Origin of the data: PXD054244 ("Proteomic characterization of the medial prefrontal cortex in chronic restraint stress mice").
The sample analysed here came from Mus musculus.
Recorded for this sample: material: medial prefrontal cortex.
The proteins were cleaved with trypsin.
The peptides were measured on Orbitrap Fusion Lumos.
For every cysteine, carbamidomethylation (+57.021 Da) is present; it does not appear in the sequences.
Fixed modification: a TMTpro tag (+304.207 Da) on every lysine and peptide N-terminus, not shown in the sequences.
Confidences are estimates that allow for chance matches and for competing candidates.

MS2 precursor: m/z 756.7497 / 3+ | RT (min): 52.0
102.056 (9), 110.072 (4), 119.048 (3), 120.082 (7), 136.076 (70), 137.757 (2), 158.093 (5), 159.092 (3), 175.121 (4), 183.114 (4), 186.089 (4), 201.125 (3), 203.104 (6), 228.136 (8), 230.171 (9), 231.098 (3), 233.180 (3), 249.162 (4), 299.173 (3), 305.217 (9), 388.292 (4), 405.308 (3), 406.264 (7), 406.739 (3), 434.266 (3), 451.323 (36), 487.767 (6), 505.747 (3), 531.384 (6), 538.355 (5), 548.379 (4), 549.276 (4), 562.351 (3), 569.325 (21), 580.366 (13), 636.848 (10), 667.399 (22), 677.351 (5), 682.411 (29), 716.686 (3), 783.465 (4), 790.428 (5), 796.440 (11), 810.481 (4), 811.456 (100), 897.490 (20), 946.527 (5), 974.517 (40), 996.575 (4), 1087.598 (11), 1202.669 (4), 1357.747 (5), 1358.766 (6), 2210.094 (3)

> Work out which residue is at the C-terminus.
Lysine [K].

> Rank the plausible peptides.
TYIEYLNAVTESEK
Certainty: very strong

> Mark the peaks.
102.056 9 E immonium
110.072 4 none
119.048 3 none
120.082 7 none
136.076 70 Y immonium
137.757 2 none
158.093 5 int NA-CO
159.092 3 none
175.121 4 none
183.114 4 int VT-H2O
186.089 4 int NA
201.125 3 int VT
203.104 6 int TE-CO
228.136 8 int LN
230.171 9 none
231.098 3 int TE
233.180 3 none
249.162 4 none
299.173 3 int LNA
305.217 9 intact tag
388.292 4 none
405.308 3 none
406.264 7 b1
406.739 3 none
434.266 3 none
451.323 36 y1
487.767 6 none
505.747 3 none
531.384 6 none
538.355 5 none
548.379 4 none
549.276 4 none
562.351 3 y2-H2O
569.325 21 b2
580.366 13 y2
636.848 10 none
667.399 22 y3
677.351 5 none
682.411 29 b3
716.686 3 none
783.465 4 a4
790.428 5 none
796.440 11 y4
810.481 4 none
811.456 100 b4
897.490 20 y5
946.527 5 a5
974.517 40 b5
996.575 4 none
1087.598 11 b6
1202.669 4 none
1357.747 5 none
1358.766 6 none
2210.094 3 none

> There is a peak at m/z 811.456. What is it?
The peak at m/z 811.456 is assigned to b4, which represents the first 4 residues (TYIE), charge 1+.

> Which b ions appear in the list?
b1, b2, b3, b4, b5 and b6.

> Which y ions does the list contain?
y1, y2, y3, y4 and y5.

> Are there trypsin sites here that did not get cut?
It has none.